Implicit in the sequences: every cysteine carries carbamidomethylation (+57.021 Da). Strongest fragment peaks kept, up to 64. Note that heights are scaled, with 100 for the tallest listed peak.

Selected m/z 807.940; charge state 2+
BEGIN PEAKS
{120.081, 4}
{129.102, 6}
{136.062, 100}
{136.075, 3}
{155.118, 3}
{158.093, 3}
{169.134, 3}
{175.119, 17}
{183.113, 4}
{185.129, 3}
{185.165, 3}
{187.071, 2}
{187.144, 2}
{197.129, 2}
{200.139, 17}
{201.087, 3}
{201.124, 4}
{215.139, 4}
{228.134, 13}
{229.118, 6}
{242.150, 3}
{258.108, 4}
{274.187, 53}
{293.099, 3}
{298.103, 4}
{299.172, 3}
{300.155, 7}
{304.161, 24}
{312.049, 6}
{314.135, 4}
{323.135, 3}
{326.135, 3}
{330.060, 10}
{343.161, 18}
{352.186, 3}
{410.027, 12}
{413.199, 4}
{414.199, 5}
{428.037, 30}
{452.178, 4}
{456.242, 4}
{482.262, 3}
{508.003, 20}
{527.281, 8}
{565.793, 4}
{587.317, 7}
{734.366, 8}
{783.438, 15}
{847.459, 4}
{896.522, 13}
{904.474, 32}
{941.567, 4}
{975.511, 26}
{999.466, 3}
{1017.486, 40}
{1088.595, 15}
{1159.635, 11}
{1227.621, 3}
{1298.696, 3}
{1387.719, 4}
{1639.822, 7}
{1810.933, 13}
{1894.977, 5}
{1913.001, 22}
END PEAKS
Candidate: NIDLALAGITITDER
Conf.: almost certain, 99%
Modified residues: none; Chemical formula: C69H119N19O25; Monoisotopic mass: 1613.8625 Da; Matched intensity: 31%; Bond coverage: 10 of 14; Order not shown by the fragments: N1-I2, T10-D13
Fragment matches:
y1-NH3	158.093
y1	175.119
a2	200.139
b2	228.134
internal-LAG	242.150
internal-DLA	300.155
y2	304.161
b3-NH3	326.135
b3	343.161
b4	456.242
b5	527.281
y6	734.366
y7	847.459
y8	904.474
y9	975.511
y10	1088.595
y11	1159.635

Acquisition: The protease here was trypsin.